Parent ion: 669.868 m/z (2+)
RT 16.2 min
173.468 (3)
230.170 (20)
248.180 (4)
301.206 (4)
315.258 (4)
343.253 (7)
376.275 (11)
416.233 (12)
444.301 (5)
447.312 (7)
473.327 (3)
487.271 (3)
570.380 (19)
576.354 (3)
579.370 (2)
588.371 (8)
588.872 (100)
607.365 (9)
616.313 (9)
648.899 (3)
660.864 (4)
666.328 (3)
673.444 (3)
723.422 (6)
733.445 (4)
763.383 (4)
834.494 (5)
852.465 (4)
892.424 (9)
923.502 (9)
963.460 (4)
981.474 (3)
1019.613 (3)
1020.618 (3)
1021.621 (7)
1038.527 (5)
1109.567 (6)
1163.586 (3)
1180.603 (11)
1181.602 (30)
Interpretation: [TMT6plex]-ADAEFEAK[TMT6plex]
How sure: 99%
Other contenders: none in contention
PTMs: a TMT 6/10/11-plex tag on the N-terminus and a TMT 6/10/11-plex tag on K8; Intensity explained: 31%; Backbone bonds with an ion: 7 of 7; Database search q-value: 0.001; Protein match: BTB domain-containing protein (CTHT_0050450, G0SD17); Protein positions: 755-762; Taxon: Chaetomium thermophilum; Observed mass: 1337.721 Da; Residues the ladder does not order: none
Identified fragments:
* 230.170 = cleaved tag
* 301.206 = b1
* 376.275 = y1
* 416.233 = b2
* 447.312 = y2
* 487.271 = b3
* 576.354 = y3
* 616.313 = b4
* 660.864 = precursor-H2O++
* 723.422 = y4
* 763.383 = b5
* 852.465 = y5
* 892.424 = b6
* 923.502 = y6
* 963.460 = b7
* 1038.527 = y7

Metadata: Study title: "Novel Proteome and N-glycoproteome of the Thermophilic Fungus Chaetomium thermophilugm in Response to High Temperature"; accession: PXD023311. The sample was sourced from Thermochaetoides thermophila. Conditions of this sample: strain: CGMCC 3.17990; material: mycelium; medium: CCM medium; time: 3 days growth; temperature: 30, 50 and 55 °C mixed in one TMT set; fraction: 2. Peptides were produced with trypsin as the protease. Acquisition details: instrument Q Exactive Plus, fragmentation HCD.